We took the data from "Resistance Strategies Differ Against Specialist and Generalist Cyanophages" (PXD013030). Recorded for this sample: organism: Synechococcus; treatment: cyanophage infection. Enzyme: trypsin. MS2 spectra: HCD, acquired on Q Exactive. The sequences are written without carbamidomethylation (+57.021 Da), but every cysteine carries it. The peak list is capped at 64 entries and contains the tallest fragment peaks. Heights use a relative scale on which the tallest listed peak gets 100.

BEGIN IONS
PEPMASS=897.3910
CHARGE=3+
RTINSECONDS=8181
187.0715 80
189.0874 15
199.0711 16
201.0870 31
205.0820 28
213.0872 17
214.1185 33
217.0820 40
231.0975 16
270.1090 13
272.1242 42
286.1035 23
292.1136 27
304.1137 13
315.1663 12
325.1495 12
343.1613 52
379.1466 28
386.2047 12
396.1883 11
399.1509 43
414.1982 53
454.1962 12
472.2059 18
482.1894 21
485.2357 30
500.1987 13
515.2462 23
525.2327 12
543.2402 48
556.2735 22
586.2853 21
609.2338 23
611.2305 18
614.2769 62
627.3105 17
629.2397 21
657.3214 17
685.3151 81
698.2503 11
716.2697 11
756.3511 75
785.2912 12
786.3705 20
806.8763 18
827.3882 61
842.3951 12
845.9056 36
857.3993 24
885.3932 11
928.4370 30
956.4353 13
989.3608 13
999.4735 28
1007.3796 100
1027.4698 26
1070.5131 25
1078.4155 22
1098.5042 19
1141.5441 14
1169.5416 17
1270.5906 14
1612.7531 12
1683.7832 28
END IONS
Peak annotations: y2 at 205.0820, y3 at 292.1136, y4 at 379.1466, y6 at 609.2338, y10 at 1007.3796, y11 at 1078.4155, b3 at 214.1185, b4 at 343.1613, b5 at 414.1982, b6 at 543.2402, b7 at 614.2769, b8 at 685.3151, b9 at 756.3511, b10 at 827.3882, b12 at 1027.4698, b13 at 1098.5042, b14 at 1169.5416, b18 at 1612.7531, b18²⁺ at 806.8763, b19 at 1683.7832, b19²⁺ at 842.3951, y2-H2O at 187.0715, y10-H2O at 989.3608, b4-H2O at 325.1495, b5-H2O at 396.1883, b6-H2O at 525.2327, a4 at 315.1663, a5 at 386.2047, a6 at 515.2462, a7 at 586.2853, a8 at 657.3214, a12 at 999.4735, a13 at 1070.5131, a14 at 1141.5441, internal ES-CO at 189.0874, internal ES-H2O at 199.0711, internal AE at 201.0870, internal PD at 213.0872, internal ES at 217.0820, internal ET at 231.0975, internal PDG at 270.1090, internal AAE at 272.1242, internal ESS-H2O at 286.1035, internal ESS at 304.1137, internal DAPD at 399.1509, internal PDGET at 500.1987, internal PDGETE at 629.2397
Likeliest peptide: AAAEAEAAAAAEAAKAEDAPDGETESSEG (99%)
Precursor mass error: +1.4 ppm | Intensity explained: 81% | Cleavages seen: 17 of 28 | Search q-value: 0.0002 | Observed mass: 2689.151 Da